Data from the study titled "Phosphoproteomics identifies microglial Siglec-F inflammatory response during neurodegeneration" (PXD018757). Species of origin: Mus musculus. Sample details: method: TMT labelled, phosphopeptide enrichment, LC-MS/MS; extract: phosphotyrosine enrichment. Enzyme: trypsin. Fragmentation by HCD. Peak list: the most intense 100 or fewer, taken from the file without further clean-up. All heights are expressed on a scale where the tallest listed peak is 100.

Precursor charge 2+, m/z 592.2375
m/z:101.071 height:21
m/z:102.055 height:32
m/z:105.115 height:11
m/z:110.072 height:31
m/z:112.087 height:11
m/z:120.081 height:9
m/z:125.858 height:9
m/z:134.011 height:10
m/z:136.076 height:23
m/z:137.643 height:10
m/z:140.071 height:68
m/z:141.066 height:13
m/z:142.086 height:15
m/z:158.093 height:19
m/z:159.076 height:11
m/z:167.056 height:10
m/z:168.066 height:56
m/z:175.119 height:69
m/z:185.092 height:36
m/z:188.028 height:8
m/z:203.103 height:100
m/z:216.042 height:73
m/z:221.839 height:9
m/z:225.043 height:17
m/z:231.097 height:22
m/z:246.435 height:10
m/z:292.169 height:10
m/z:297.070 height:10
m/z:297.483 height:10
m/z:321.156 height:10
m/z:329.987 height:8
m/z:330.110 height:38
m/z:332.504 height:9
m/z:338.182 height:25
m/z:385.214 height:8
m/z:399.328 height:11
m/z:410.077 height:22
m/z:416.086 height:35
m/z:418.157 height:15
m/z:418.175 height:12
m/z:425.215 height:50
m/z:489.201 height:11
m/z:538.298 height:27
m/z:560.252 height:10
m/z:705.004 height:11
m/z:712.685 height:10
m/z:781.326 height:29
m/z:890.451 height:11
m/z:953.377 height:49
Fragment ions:
- 102.055: immonium E
- 112.087: immonium R-NH3
- 136.076: immonium Y
- 158.093: y1-NH3
- 175.119: y1
- 203.103: a2
- 216.042: immonium Y(ph)
- 231.097: b2
- 321.156: y2-NH3
- 338.182: y2
- 416.086: internal GDY[+79.9663]
- 425.215: y3
- 538.298: y4
- 781.326: y5
- 953.377: y7
Candidate: TEGDY[+79.9663]LSYR
Confidence: 99%
Alternative assignments: none
Elemental formula: C48H71N12O21P | Calculated mass: 1182.4594 Da | Error: +0.9 ppm | Matched intensity: 51% | Bonds covered: 6 of 8 | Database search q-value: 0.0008 | Protein: Erbin (Erbin, Q80TH2) | Protein positions: 1093-1101